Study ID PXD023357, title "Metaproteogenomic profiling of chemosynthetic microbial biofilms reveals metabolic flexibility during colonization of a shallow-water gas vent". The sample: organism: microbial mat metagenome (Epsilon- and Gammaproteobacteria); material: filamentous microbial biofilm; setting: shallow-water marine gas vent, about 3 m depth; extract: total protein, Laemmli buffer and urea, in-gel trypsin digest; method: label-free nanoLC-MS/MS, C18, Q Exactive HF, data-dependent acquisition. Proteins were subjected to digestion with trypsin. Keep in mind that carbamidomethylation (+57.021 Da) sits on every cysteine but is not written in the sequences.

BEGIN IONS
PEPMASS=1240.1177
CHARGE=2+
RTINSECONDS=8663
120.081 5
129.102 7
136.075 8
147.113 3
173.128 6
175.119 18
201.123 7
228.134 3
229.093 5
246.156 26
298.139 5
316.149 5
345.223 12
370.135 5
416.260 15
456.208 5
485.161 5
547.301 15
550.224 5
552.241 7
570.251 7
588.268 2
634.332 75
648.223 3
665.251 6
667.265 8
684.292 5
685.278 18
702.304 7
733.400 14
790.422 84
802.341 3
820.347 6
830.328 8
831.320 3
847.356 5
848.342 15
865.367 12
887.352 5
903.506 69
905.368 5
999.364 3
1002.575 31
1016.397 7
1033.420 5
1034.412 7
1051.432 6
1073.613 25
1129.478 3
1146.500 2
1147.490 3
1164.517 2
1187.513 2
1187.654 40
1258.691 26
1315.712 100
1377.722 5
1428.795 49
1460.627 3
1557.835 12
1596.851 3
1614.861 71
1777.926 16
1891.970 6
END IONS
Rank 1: SLDGTNNYGELGANAVLGVSMAVAR
Match probability: 99%
Modified residues: none
Chemical formula: C104H171N31O37S
Calculated monoisotopic mass: 2478.2173 Da
Mass error: +1.4 ppm
Intensity explained: 89%
Bonds covered: 21 of 24
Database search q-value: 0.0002
Residues whose order the peaks leave open: S1-L2, G4-N6
Fragment matches: y14 1315.712; y8 790.422; y6 634.332; y17 1614.861; y9 903.506; y15 1428.795; y12 1187.654; y10 1002.575; y13 1258.691; y2 246.156; y11 1073.613; b7-NH3 685.278; y1 175.119; y18 1777.926; b8-NH3 848.342; y5 547.301; y4 416.260; y7 733.400; y16 1557.835; y3 345.223; b8 865.367; imm(Y) 136.075; b7 702.304; b10-NH3 1034.412; b2 201.123; b6-H2O 570.251; a2 173.128; y19 1891.970; b10 1051.432; b8-H2O 847.356; b3-H2O 298.139; b10-H2O 1033.420; b5-H2O 456.208; b3 316.149; internal NN 229.093; b9-NH3 905.368; b7-H2O 684.292; y17-H2O 1596.851; b11-NH3 1147.490; b15-NH3 1460.627; b11-H2O 1146.500; b11 1164.517